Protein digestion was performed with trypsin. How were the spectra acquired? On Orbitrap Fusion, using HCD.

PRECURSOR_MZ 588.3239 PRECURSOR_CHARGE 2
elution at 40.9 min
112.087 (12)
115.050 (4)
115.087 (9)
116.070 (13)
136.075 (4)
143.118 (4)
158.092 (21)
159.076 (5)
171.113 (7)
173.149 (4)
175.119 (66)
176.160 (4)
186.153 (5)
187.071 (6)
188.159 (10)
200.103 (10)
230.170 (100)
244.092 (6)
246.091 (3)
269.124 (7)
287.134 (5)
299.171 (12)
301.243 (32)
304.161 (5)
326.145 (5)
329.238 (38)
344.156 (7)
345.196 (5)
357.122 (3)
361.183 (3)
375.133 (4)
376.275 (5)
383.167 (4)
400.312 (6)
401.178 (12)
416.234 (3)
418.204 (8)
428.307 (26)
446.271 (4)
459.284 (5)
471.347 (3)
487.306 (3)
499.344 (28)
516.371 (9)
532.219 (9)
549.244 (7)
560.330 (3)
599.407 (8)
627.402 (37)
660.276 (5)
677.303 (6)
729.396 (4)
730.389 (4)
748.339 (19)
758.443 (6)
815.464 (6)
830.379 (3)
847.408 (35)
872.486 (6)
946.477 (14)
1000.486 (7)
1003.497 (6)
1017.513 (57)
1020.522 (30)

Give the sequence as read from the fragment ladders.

Taking the precursor at m/z 588.3239 with its charge of 2+, we get a neutral mass of 1174.633 Da.

y series, C-terminal residue first, counted from water plus a proton (19.018):
y1 175.119: +156.101 = R
y2 304.161: +129.042 = E
y3 361.183: +57.022 = G
y4 418.204: +57.021 = G
y5 549.244: +131.040 = M
y6 677.303: +128.059 = Q
y7 748.339: +71.036 = A
y8 847.408: +99.069 = V
How far from the last y ion to MH+? 328.23 = V with the terminal +229.16

b series, reading in from the N-terminus, initial value a proton (1.007):
b1 329.238: +328.231 = V with the terminal +229.16
b2 428.307: +99.069 = V
b3 499.344: +71.037 = A
b4 627.402: +128.058 = Q
b5 758.443: +131.041 = M
b6 815.464: +57.021 = G
b7 872.486: +57.022 = G
The last b ion falls 285.14 short of MH+ minus water, which corresponds to a gap that may be E + R, or V + W (this step gives no order)

Sequence matched: [+229.1629]-VVAQMGGER (theoretical mass 1174.633 Da).

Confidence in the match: 99%
Fragment assignments: 112.087 (R-NH3 immonium); 115.050 (internal GG); 143.118 (internal VA-CO); 158.092 (y(1)-NH3); 159.076 (internal GE-CO); 171.113 (internal VA); 175.119 (y(1)); 187.071 (internal GE); 200.103 (internal AQ); 230.170 (tag ion); 244.092 (internal GGE); 246.091 (internal MGG); 287.134 (y(2)-NH3); 299.171 (internal VAQ); 301.243 (a(1)); 304.161 (y(2)); 329.238 (b(1)); 344.156 (y(3)-NH3); 361.183 (y(3)); 375.133 (internal MGGE); 400.312 (a(2)); 401.178 (y(4)-NH3); 418.204 (y(4)); 428.307 (b(2)); 471.347 (a(3)); 499.344 (b(3)); 532.219 (y(5)-NH3); 549.244 (y(5)); 599.407 (a(4)); 627.402 (b(4)); 660.276 (y(6)-NH3); 677.303 (y(6)); 748.339 (y(7)); 758.443 (b(5)); 815.464 (b(6)); 830.379 (y(8)-NH3); 847.408 (y(8)); 872.486 (b(7))